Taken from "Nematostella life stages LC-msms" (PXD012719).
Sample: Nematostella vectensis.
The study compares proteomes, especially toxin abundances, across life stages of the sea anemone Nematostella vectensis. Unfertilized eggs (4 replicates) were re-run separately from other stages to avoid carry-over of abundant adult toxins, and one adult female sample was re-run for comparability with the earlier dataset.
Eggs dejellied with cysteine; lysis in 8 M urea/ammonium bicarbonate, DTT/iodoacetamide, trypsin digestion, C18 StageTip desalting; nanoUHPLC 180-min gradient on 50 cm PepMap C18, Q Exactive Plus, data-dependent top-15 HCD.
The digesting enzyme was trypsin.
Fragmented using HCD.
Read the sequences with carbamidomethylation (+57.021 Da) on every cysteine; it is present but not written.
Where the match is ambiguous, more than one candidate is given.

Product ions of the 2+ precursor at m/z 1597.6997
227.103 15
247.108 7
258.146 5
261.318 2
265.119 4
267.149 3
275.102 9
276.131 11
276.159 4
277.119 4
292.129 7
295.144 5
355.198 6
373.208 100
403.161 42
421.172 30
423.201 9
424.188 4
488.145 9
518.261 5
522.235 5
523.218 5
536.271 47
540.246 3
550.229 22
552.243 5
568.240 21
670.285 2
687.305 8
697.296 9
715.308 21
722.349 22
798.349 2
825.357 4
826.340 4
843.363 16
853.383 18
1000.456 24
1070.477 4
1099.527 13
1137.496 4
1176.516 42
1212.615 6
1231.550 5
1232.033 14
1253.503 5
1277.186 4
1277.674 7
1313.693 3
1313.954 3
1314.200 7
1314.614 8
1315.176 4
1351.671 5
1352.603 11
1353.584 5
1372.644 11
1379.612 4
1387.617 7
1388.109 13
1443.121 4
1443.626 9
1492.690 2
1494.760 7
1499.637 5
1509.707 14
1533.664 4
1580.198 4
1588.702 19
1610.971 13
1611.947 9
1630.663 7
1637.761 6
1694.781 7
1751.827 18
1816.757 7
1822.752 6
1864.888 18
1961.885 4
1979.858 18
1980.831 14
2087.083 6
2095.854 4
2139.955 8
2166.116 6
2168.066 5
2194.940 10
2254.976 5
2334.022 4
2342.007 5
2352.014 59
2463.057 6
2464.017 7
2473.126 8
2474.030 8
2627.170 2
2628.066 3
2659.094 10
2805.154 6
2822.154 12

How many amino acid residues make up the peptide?
It contains 26 residues.

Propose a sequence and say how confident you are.
EYQFFQPDCDLGGGAHCIVFMWYPEK
Reliability: 99%

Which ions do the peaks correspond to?
PE internal: 227.10
y2-H2O+: 258.15
a2+: 265.12
FF-CO internal: 267.15
b2-H2O+: 275.10
y2+: 276.16
YQ internal: 292.13
FF internal: 295.14
y3-H2O+: 355.20
y3+: 373.21
b3-H2O+: 403.16
b3+: 421.17
QFF internal: 423.20
PDCD internal: 488.15
y4-H2O+: 518.26
y4+: 536.27
a4+: 540.25
b4-H2O+: 550.23
b4+: 568.24
b5-H2O+: 697.30
b5+: 715.31
y5+: 722.35
b6-H2O+: 825.36
b6-NH3+: 826.34
b6+: 843.36
y6+: 853.38
y7+: 1000.46
y18++: 1070.48
y8+: 1099.53
y20++: 1176.52
y9+: 1212.62
y21-H2O++: 1231.55
y21-NH3++: 1232.03
y10+: 1372.64
y23++: 1387.62
y23++ isotope: 1388.11
y24-NH3++: 1443.12
y24-NH3++ isotope: 1443.63
y11-NH3+: 1492.69
y11+: 1509.71
precursor-H2O++: 1588.70
y13+: 1637.76
y14+: 1694.78
y15+: 1751.83
b16+: 1822.75
y16+: 1864.89
y17-H2O+: 1961.89
b18+: 2095.85
y18+: 2139.96
b19+: 2194.94
y19+: 2254.98
y20-H2O+: 2334.02
b20+: 2342.01
y20+: 2352.01
y21-NH3+: 2463.06
y22+: 2627.17
b22+: 2659.09
b23-NH3+: 2805.15
b23+: 2822.15

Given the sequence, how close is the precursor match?
The expected m/z is 1597.6959, making the error +2.4 ppm.